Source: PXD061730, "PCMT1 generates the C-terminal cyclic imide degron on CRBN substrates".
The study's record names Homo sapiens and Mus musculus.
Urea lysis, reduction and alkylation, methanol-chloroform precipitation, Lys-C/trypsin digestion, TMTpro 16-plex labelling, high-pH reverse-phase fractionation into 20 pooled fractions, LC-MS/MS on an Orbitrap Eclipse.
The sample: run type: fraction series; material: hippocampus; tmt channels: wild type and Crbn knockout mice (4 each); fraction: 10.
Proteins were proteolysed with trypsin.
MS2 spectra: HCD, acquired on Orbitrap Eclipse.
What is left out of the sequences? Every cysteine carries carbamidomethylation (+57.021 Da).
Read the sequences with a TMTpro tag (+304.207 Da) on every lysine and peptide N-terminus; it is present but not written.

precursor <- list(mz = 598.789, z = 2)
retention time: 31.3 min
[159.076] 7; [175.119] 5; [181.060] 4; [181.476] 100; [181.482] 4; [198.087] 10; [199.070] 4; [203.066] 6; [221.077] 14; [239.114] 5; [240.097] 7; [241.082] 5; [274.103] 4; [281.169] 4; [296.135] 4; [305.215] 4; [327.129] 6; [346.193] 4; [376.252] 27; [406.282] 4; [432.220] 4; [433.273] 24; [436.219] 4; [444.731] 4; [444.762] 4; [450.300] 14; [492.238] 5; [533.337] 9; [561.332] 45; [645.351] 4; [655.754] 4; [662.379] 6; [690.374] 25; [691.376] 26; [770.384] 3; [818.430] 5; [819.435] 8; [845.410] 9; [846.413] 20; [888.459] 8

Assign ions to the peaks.
203.066 [y2-18], 221.077 [y2], 274.103 [y3-18], 305.215 [cleaved tag], 376.252 [b1], 433.273 [b2], 533.337 [a3], 561.332 [b3], 662.379 [a4], 690.374 [b4], 818.430 [b5]

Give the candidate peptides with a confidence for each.
1. AGQEQSASD [very high]

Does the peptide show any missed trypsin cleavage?
None were missed.